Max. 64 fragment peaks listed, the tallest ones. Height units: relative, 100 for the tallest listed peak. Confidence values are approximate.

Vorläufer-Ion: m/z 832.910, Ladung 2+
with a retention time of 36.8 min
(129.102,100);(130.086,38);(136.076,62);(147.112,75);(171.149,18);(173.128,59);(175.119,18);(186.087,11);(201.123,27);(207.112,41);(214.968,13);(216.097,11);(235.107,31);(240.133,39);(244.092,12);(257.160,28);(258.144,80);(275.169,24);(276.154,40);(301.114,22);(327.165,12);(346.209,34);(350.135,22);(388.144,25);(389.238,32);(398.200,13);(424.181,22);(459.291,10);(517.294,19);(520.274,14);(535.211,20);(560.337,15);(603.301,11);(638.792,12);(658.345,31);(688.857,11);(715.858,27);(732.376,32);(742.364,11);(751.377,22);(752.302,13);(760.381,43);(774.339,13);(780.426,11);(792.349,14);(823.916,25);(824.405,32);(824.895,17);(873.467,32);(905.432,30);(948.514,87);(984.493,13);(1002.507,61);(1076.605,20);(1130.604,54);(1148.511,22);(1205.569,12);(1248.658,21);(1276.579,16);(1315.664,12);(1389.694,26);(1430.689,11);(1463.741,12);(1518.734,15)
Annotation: y1-H2O 129.10 | y1-NH3 130.09 | imm Y 136.08 | y1 147.11 | internal-GQ 186.09 | a2 207.11 | internal-NE-CO 216.10 | b2 235.11 | internal-NE 244.09 | internal-QK 257.16 | y2-H2O 258.14 | y2 276.15 | internal-DGQ 301.11 | b3 350.14 | y3 389.24 | y4 517.29 | b5 535.21 | b11++ 638.79 | y11++ 658.35 | y12++ 715.86 | y6-H2O 742.36 | y13++ 751.38 | y6 760.38 | b7-H2O 774.34 | b7 792.35 | y7 873.47 | b8 905.43 | y8-H2O 984.49 | y8 1002.51 | y9 1130.60 | b10 1148.51 | b11 1276.58
Peptide: YADGQKEINEQLEK (99%)
PTMs: none | Molecular formula: C71H113N19O27 | Calculated monoisotopic mass: 1663.8053 Da | Matched intensity: 60% | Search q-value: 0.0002 | Source protein: Ribosomal protein L3 (PANT1444_LOCUS20510, A0A7S0NGC1) | Residues: 137-150

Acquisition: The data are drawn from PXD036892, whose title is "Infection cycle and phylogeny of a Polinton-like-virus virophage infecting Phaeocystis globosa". The study isolates and characterises a virophage (PgVV-14T) that co-infects the alga Phaeocystis globosa together with the giant virus PgV-14T. Proteomics was done on purified viral particles, a virophage-only lysate, and infected versus control cells at early, middle and late infection (4, 6 and 8 h). Viral lysates: SDS lysis, SDS-PAGE and in-gel trypsin digestion, 60 min gradient. Cells: SDS lysis, bead beating and sonication, S-Trap in-solution trypsin digestion, 120 min gradient. Nano-LC-MS/MS on Q Exactive Plus or HF, positive mode, data-dependent HCD. Sample details: method: Q Exactive HF. Proteins were subjected to digestion with trypsin. Fragmentation: HCD.